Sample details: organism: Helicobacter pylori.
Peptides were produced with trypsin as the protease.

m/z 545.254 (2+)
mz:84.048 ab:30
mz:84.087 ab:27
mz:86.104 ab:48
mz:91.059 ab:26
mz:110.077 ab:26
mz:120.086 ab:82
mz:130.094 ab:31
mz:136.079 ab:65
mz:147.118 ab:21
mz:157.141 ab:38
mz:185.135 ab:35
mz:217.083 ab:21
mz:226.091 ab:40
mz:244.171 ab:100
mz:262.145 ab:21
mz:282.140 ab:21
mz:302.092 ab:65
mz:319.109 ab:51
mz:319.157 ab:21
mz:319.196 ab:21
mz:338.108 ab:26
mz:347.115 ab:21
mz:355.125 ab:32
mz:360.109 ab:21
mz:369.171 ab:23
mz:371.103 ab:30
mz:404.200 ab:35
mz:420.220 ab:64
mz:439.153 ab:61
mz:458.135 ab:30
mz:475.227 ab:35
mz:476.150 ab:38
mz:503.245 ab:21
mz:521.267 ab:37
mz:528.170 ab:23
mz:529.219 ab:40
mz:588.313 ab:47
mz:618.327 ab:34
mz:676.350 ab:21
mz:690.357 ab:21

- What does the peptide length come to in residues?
  9 residues.

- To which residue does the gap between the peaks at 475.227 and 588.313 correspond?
  The gap equals 113.086 and corresponds to leucine or isoleucine (L/I), which has a residue mass of 113.084.

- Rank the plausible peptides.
  (pyro)-QNEFLAC(cam)PK
Assignment confidence: very strong

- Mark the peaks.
  y(1) +K 147.118, y(2) +P 244.171, y(3) +C(cam) 404.200, y(4) +A 475.227, y(5) +L 588.313, b(2) +(pyro)-QN 226.091, b(3) +E 355.125, b(3)-NH3 338.108, a(1) 84.048

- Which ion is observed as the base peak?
  The peak at m/z 244.171 comes from y(2), that is, the last 2 residues (PK), charge 1+.

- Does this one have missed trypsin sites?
  Missed cleavages: none.

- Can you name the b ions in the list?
  b2 and b3.